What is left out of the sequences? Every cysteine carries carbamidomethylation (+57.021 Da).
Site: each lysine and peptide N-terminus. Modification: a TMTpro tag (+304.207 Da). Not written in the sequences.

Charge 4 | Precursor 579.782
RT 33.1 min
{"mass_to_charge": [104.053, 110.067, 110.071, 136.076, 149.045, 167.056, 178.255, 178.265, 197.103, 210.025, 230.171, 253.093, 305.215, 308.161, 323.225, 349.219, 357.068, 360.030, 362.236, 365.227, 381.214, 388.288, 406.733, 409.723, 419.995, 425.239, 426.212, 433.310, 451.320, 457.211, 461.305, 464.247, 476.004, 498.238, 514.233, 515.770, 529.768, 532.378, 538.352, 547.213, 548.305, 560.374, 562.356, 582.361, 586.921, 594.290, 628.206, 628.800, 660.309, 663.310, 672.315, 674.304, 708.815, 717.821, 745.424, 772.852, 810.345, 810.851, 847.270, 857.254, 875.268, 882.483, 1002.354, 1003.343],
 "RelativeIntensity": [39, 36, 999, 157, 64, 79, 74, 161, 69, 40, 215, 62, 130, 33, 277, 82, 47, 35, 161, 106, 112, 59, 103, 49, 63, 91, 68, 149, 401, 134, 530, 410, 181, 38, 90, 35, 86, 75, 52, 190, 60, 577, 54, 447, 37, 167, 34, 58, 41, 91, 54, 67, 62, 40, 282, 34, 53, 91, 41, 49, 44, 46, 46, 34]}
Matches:
1. GVVHDDMECSHYMK - 0.99
Modified residues: only the fixed ones
Cleavages seen: 13 of 13
Source protein: Methionine aminopeptidase 2 (Metap2, O08663)
Taxon: Mus musculus
Neutral mass: 2315.099 Da
Assigned peaks: 451.320 [y1] | 582.361 [y2] | 745.424 [y3] | 882.483 [y4] | 810.345 [y10 2+] | 362.236 [b1] | 461.305 [b2] | 560.374 [b3] | 349.219 [b4 2+] | 406.733 [b5 2+] | 464.247 [b6 2+] | 529.768 [b7 2+] | 594.290 [b8 2+] | 674.304 [b9 2+] | 717.821 [b10 2+] | 708.815 [b10-H2O 2+] | 433.310 [a2] | 532.378 [a3] | 253.093 [internal HD] | 104.053 [imm(M)] | 110.071 [imm(H)] | 136.076 [imm(Y)] | 305.215 [intact tag] | 810.851 [y10 2+ M+1]

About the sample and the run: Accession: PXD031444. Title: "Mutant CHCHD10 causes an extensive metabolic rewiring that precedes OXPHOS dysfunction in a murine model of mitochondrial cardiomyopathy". Species: Mus musculus. The peptides come from proteins digested with trypsin. Mass spectrometer: Orbitrap Fusion Lumos. Fragmentation method: HCD.